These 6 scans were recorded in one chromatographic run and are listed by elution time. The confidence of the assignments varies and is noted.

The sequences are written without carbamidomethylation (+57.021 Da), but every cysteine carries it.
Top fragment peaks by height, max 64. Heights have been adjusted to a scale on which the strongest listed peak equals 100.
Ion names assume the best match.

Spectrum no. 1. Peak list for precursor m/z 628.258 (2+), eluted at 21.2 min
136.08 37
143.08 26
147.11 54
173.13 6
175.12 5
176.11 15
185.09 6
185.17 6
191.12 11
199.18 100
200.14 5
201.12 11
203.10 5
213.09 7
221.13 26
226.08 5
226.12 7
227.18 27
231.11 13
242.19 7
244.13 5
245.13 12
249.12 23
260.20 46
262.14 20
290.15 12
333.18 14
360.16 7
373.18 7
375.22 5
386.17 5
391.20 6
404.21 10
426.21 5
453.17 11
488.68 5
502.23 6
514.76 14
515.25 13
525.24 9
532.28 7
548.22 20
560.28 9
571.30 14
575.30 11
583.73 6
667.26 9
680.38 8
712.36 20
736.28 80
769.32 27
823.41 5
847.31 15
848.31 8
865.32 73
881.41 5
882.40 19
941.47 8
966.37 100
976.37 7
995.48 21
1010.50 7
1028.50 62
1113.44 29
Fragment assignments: -
Assignment: no peptide assigned

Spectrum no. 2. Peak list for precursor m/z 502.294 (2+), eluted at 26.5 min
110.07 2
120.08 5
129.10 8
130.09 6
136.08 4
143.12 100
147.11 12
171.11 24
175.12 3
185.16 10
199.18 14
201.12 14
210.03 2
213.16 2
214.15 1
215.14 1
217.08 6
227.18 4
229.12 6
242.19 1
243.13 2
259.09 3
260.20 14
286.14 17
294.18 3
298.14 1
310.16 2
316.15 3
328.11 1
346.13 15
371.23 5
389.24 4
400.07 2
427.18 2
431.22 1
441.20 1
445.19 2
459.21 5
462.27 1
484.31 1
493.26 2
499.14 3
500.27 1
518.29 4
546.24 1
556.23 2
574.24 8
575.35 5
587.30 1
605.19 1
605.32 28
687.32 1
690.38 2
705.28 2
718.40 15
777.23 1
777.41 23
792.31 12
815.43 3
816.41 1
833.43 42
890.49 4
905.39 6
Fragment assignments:
| m/z | ion |
|---|---|
| 175.12 | y(1) +R |
| 462.27 | y(4) +SLS |
| 575.35 | y(5) +L |
| 690.38 | y(6) +D |
| 777.41 | y(7) +S |
| 890.49 | y(8) +I |
| 227.18 | b(2) +II |
| 199.18 | a(2) |
Assignment: IISDLSLSR
Assignment confidence: 90%
Other candidates: none

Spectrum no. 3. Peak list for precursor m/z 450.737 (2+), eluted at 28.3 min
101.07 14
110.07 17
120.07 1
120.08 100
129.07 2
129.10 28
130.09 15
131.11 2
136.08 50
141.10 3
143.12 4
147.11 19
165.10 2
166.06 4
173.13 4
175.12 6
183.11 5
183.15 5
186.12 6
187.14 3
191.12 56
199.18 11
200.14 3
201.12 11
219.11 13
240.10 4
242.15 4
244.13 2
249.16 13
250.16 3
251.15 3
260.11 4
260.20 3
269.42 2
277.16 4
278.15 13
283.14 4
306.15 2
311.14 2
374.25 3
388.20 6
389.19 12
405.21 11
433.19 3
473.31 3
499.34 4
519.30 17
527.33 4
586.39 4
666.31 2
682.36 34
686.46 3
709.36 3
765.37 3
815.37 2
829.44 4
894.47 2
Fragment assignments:
| m/z | ion |
|---|---|
| 147.11 | y(1) +K |
| 278.15 | y(2) +M |
| 519.30 | y(4) +LQ |
| 682.36 | y(5) +Y |
| 219.11 | b(2) +AF |
| 129.10 | y(1)-H2O |
| 130.09 | y(1)-NH3 |
| 388.20 | y(3)-H2O |
| 389.19 | y(3)-NH3 |
| 191.12 | a(2) |
| 242.15 | int LQ |
| 249.16 | int YL-CO |
| 260.11 | int QM |
| 277.16 | int YL |
| 283.14 | int FY-CO |
| 311.14 | int FY |
| 405.21 | int YLQ |
| 101.07 | imm Q |
| 120.08 | imm F |
| 136.08 | imm Y |
Assignment: AFYLQMK
Assignment confidence: 85%
Other candidates: none

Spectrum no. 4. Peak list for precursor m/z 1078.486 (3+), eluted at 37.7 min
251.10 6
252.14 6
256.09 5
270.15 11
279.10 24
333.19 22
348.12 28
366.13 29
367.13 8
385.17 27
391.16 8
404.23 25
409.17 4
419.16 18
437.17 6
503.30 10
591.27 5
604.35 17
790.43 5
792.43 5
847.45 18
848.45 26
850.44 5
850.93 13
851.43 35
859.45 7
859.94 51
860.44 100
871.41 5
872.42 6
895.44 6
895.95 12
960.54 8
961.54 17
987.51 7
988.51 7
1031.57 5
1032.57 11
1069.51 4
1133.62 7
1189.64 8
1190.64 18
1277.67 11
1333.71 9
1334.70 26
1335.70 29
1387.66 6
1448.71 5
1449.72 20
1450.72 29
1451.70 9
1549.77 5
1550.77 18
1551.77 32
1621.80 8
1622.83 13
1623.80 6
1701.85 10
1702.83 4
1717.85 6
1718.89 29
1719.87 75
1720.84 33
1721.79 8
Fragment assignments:
| m/z | ion |
|---|---|
| 895.44 | y(7) |
| 872.42 | y(14)++ |
Assignment: TTNVEDMIIEDDNFMDNLNNNVDEYKK
Assignment confidence: 60%
Other candidates: none
Further peaks fit a co-eluting peptide: YDSAPATDGSGTALGWTVAWK/2 at m/z 1077.51, with b(2) 279.10, y(2) 333.19, b(3) 366.13, y(3) 404.23, b(4) 437.17, y(4) 503.30, y(5) 604.35, y(6) 790.43, y(7) 847.45, y(9) 1031.57, y(11) 1189.64, y(14) 1448.71, y(15) 1549.77, y(17) 1717.85

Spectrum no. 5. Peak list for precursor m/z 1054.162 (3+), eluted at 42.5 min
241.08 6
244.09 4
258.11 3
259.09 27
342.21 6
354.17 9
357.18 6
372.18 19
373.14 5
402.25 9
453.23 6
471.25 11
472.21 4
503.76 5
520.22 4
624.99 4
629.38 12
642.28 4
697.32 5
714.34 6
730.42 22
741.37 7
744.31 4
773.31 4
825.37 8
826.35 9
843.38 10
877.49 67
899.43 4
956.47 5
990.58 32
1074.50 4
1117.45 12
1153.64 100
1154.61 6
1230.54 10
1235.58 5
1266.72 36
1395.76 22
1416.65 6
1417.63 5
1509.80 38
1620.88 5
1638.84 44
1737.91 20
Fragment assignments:
| m/z | ion |
|---|---|
| 642.28 | y(5) |
| 773.31 | y(6) +M |
| 1117.45 | y(9) +SQE |
| 1230.54 | y(10) +L |
| 741.37 | b(6) |
| 1416.65 | b(12) |
| 1235.58 | b(11)-H2O |
Assignment: NYNVHIPNVDSYINTSVLSQEMCGMFK
Assignment confidence: 60%
Other candidates: none
Further peaks fit a co-eluting peptide: EEIVENEIYIFTNINIR/2 at m/z 1055.05, with b(2) 259.09, b(3) 372.18, y(3) 402.25, b(4) 471.25, y(5) 629.38, y(6) 730.42, b(7) 843.38, y(7) 877.49, b(8) 956.47, y(8) 990.58, y(9) 1153.64, y(10) 1266.72, y(12) 1509.80, y(13) 1638.84, y(14) 1737.91

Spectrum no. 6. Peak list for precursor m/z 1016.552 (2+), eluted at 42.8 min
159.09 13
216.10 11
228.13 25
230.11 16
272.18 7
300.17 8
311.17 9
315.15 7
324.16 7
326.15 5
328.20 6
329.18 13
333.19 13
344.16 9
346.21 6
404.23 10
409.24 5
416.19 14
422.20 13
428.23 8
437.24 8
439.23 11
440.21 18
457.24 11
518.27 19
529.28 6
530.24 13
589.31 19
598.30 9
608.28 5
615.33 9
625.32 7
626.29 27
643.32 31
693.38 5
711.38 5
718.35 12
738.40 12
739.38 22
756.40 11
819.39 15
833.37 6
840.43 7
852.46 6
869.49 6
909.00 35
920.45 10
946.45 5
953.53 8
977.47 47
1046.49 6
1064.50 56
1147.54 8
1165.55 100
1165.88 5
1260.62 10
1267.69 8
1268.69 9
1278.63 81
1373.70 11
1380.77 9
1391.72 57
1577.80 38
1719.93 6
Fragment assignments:
| m/z | ion |
|---|---|
| 840.43 | y(6) |
| 953.53 | y(7) +I |
| 1267.69 | y(10) +SNI |
| 1380.77 | y(11) +I |
| 1719.93 | y(14) +PEI |
| 909.00 | y(15)++ +P |
| 216.10 | b(2) +TN |
| 852.46 | b(8) |
| 1268.69 | y(10) M+1 |
Assignment: TNPPEIISNIIYIQNFR
Assignment confidence: 90%
Other candidates: none
Further peaks fit a co-eluting peptide: INTQWLLTSGTTEANAWK/2 at m/z 1017.52, with b(2) 228.13, b(3) 329.18, y(2) 333.19, y(3) 404.23, b(4) 457.24, y(4) 518.27, y(5) 589.31, b(5) 643.32, y(6) 718.35, b(6) 756.40, y(8) 920.45, y(10) 1064.50, y(11) 1165.55, y(12) 1278.63, y(13) 1391.72, y(14) 1577.80

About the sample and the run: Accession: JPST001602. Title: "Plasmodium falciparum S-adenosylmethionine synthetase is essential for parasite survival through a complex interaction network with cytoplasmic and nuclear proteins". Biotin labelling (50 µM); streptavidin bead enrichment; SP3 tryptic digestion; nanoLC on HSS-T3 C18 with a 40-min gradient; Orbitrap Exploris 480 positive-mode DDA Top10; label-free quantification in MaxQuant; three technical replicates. Recorded for this sample: organism: Plasmodium falciparum; strain: NF54; extract: streptavidin pull-down of biotinylated proteins; method: nanoLC-MS/MS Orbitrap Exploris 480 DDA positive mode. Peptides were generated by digestion with trypsin. MS/MS fragmentation: HCD.